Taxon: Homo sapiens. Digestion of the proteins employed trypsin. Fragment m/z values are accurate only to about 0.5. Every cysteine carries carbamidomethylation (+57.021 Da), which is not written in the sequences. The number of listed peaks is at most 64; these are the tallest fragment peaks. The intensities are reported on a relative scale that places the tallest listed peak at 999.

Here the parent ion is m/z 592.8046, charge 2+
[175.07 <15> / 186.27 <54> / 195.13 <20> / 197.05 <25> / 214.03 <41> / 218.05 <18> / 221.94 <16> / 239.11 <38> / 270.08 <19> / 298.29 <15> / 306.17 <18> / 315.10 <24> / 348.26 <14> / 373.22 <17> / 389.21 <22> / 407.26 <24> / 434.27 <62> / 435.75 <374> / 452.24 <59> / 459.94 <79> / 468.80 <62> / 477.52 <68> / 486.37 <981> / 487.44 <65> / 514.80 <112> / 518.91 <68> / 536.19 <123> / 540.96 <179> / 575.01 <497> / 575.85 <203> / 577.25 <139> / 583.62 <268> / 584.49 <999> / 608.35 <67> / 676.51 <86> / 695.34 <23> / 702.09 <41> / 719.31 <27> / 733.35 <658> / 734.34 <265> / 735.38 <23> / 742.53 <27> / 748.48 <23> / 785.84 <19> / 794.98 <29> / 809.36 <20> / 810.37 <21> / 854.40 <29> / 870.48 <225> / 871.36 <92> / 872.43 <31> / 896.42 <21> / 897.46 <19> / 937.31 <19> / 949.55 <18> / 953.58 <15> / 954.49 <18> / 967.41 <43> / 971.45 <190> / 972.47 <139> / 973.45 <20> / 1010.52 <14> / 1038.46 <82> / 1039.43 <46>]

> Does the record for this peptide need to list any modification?
No modification to report.

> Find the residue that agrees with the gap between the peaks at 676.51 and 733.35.
The separation is 56.84, consistent with glycine (G) at residue mass 57.02.

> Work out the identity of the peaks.
  197.05 b2-NH3
  214.03 b2
  315.10 b3
  434.27 b4-H2O
  435.75 y9 2+
  452.24 b4
  486.37 y10 2+
  536.19 y11 2+
  577.25 y6
  583.62 precursor-H2O 2+
  608.35 b6
  676.51 y7
  695.34 b7
  733.35 y8
  734.34 y8 13C
  809.36 b8
  870.48 y9
  871.36 y9 13C
  896.42 b9
  967.41 b10
  971.45 y10
  972.47 y10 13C
  1038.46 b11
  1039.43 b11 13C

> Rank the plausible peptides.
* NVTHGVSNSAAK: 99%